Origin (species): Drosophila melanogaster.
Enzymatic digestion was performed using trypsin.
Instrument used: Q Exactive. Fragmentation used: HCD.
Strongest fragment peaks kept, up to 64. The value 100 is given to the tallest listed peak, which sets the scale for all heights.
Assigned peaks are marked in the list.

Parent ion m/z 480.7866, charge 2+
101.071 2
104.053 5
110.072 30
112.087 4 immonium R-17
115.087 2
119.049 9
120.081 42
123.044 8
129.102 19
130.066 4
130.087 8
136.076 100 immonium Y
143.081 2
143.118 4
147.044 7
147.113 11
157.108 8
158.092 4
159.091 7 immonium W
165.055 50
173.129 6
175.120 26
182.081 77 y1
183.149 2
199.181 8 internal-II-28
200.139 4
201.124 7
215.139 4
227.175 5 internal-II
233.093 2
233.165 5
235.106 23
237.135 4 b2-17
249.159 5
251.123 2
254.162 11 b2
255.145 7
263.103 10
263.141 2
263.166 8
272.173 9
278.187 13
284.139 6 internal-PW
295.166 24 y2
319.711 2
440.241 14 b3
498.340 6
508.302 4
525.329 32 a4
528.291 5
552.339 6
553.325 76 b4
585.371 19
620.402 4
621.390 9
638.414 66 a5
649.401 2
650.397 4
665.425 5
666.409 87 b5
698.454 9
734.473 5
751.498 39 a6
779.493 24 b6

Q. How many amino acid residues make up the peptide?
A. Its length is 7 residues.

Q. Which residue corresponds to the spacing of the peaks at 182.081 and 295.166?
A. The difference is 113.085, which corresponds to leucine or isoleucine (L/I), residue mass 113.084.

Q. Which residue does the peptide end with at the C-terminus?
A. Residue: tyrosine (Y).

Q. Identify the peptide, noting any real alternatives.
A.
1) RPWIILY (high, 95%)

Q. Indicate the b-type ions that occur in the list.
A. b2, b3, b4, b5 and b6.

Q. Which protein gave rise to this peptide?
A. Purple acid phosphatase (Dmel\CG1637, X2JB52), residues 298 to 304.

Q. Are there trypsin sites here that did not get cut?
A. It has none.